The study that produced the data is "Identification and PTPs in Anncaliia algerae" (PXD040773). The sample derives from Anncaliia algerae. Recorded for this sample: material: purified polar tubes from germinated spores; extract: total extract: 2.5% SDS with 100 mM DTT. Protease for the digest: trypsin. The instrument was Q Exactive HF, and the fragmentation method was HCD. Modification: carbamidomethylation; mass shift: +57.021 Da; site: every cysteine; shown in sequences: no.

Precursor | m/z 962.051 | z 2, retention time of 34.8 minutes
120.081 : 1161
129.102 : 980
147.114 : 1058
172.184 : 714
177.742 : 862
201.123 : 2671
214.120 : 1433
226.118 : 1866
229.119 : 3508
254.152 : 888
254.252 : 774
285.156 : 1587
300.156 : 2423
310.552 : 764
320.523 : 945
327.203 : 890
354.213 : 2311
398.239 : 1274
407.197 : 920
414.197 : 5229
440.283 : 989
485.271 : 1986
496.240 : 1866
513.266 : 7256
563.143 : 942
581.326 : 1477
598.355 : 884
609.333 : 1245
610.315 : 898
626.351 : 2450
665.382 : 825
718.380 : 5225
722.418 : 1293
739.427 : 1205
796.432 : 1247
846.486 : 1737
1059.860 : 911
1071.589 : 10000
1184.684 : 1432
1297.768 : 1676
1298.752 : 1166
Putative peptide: DLANVILIPQKPTIMEK, secure
Modified residues: none | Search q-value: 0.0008 | Precursor neutral mass: 1922.087 Da | Order not fixed by the main ion series: D1-L2, P9-Q10, P12-I14, M15-E16
Fragment assignments:
y1-18: 129.102
y1: 147.114
a2: 201.123
int(NV): 214.120
int(PQ): 226.118
b2: 229.119
int(ANV): 285.156
b3: 300.156
int(NVI): 327.203
int(PQK): 354.213
int(LANV): 398.239
y3: 407.197
b4: 414.197
a5: 485.271
b5-17: 496.240
b5: 513.266
a6: 598.355
b6-17: 609.333
b6: 626.351
y6: 718.380
b7-17: 722.418
b7: 739.427
y7: 846.486
y9: 1071.589
y10: 1184.684
y11: 1297.768